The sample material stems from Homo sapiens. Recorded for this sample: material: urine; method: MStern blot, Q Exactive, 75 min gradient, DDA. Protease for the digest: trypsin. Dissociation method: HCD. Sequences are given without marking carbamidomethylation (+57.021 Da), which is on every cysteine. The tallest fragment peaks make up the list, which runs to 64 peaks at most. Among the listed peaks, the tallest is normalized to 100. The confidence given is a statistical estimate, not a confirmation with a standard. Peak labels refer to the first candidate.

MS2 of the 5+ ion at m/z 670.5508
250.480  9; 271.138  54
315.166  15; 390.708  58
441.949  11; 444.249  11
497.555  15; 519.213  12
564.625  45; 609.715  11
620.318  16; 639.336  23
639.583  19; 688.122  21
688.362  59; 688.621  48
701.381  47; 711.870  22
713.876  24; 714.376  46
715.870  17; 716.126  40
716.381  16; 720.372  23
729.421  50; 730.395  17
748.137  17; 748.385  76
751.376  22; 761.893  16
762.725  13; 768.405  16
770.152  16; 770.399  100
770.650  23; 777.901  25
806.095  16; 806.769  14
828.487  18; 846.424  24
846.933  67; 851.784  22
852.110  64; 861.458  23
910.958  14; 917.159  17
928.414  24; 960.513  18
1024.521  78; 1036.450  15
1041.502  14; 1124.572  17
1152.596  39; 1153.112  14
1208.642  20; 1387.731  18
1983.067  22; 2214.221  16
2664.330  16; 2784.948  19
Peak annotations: y6(2+) (390.708), y12(2+) (713.876), y13(2+) (777.901), y14(2+) (846.424), y14(3+) (564.625), y20(3+) (768.405), y21(2+) (1208.642), y21(3+) (806.095), y22(3+) (851.784), y24(3+) (917.159), b3 (271.138), y12(2+) M+1 (714.376), y14(2+) M+1 (846.933)
Interpretation: NGVAQEPVHLDSPAIKHQFLLTGDTQGRYR selected as M+1
Match probability: 0.90
Mods: none | From protein: Alpha-1B-glycoprotein (A1BG, P04217) | Protein's organism: Homo sapiens | Stretches of unproven order: N1-V3, A4-E6, P7-V8, D11-K16, F19-D24, T25-R30